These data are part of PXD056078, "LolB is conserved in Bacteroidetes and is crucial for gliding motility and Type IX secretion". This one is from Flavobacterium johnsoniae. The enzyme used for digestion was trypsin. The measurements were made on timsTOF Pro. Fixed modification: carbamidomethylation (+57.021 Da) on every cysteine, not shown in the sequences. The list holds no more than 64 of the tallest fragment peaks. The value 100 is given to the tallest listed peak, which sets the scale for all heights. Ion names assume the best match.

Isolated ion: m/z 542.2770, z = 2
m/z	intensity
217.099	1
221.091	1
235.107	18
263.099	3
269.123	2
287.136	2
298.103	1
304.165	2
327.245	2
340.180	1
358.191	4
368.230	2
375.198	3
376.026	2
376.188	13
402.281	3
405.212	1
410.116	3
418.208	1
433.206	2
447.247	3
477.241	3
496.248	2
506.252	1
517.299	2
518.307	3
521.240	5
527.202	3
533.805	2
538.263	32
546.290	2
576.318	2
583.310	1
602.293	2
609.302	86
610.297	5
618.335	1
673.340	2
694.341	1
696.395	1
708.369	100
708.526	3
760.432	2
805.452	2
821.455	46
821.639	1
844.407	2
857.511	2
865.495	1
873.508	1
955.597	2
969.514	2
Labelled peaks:
  304.165 y_2
  375.198 y_3
  538.263 y_4
  609.302 y_5
  708.369 y_6
  821.455 y_7
  263.099 b_2
  376.188 b_3
  546.290 b_5
  287.136 y_2-17
  521.240 y_4-17
  235.107 a_2
  405.212 VAYA internal
Hits:
1) DFLVAYAER [0.99]
PTMs: none; Theoretical neutral mass: 1082.5397 Da; Error: -0.2 ppm; Intensity explained: 80%; Bonds covered: 6 of 8; Protein match: ATP-binding protein (Fjoh_3012, A5FFI7); Position in protein: 385-393; Organism: Flavobacterium johnsoniae; Neutral mass: 1082.539 Da; Stretches of unproven order: D1-F2, E8-R9